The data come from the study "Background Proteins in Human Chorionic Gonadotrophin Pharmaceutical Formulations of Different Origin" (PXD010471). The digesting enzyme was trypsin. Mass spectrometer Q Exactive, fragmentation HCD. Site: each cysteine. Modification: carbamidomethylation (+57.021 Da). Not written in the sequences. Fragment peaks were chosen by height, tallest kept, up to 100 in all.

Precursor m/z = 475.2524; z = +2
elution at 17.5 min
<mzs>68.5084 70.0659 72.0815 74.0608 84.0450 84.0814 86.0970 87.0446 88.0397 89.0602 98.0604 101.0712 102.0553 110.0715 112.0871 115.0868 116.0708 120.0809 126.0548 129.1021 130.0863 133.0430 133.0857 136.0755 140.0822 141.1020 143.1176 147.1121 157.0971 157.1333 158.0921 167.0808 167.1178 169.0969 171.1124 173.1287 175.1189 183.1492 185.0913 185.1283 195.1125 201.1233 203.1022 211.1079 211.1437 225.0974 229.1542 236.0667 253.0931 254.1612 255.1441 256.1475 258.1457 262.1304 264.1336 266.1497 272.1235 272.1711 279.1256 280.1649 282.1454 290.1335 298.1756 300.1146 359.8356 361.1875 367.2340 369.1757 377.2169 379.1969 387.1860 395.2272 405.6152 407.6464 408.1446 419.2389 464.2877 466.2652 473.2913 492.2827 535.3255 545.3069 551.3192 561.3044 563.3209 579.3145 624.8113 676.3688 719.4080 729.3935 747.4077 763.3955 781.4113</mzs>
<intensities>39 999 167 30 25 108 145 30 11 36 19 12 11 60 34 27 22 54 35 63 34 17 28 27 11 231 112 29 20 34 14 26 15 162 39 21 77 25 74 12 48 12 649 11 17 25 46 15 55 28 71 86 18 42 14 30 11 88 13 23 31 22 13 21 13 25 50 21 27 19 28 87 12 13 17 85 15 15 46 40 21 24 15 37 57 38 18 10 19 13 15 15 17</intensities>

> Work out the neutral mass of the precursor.
From (m/z − 1.00728) × 2 we get 948.490 Da.

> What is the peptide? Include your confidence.
APPPSLPSPS
ID confidence: 0.98

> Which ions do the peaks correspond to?
203.1022 -> y2, 290.1335 -> y3, 387.1860 -> y4, 781.4113 -> y8, 169.0969 -> b2, 266.1497 -> b3, 563.3209 -> b6, 747.4077 -> b8, 88.0397 -> y1-H2O, 185.0913 -> y2-H2O, 272.1235 -> y3-H2O, 369.1757 -> y4-H2O, 763.3955 -> y8-H2O, 545.3069 -> b6-H2O, 729.3935 -> b8-H2O, 141.1020 -> a2, 535.3255 -> a6, 719.4080 -> a8, 167.1178 -> PP-CO internal, 173.1287 -> SL-CO internal, 183.1492 -> LP-CO internal, 195.1125 -> PP internal, 201.1233 -> SL internal, 211.1437 -> LP internal, 264.1336 -> PPS-H2O internal, 280.1649 -> PSL-H2O internal, 282.1454 -> PPS internal, 298.1756 -> PSL internal, 379.1969 -> PPPS internal, 395.2272 -> PPSL internal, 492.2827 -> PPPSL internal, 579.3145 -> PPSLPS internal, 70.0659 -> P immonium, 86.0970 -> L/I immonium

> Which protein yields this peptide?
Choriogonadotropin subunit beta variant 1 (CGB1, A6NKQ9), residues 173 to 182; the same sequence is also encoded elsewhere (other genes: 3).